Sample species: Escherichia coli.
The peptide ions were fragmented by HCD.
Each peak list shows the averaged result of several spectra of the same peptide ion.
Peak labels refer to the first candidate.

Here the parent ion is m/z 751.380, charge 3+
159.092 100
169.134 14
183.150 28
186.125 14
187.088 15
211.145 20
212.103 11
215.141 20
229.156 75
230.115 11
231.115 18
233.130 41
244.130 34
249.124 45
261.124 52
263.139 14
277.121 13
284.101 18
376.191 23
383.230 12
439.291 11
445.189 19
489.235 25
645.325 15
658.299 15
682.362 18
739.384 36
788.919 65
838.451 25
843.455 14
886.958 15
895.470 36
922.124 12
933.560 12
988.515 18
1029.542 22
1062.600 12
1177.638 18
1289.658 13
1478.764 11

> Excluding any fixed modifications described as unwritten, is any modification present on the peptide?
Nope.

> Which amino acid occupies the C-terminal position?
Lysine (K)

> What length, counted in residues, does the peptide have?
19 residues long.

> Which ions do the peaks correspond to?
933.560 y9; 1062.600 y10; 1177.638 y11; 682.362 y12++; 739.384 y13++; 788.919 y14++; 838.451 y15++; 895.470 y16++; 988.515 y17++; 277.121 b2; 886.958 y16-NH3++; 445.189 b3-H2O; 658.299 b5-H2O; 249.124 a2; 159.092 Imm-W

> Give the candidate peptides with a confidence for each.
EFWNVVNWDEAAARFAAKK
Est. probability: 99%

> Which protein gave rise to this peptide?
Superoxide dismutase [Mn] (sodA, P00448), residues 188 to 206.

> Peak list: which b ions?
b2.

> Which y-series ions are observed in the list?
y9, y10, y11, y12, y13, y14, y15, y16 and y17.

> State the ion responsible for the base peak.
That peak, m/z 159.092, is Imm-W: the immonium ion of tryptophan.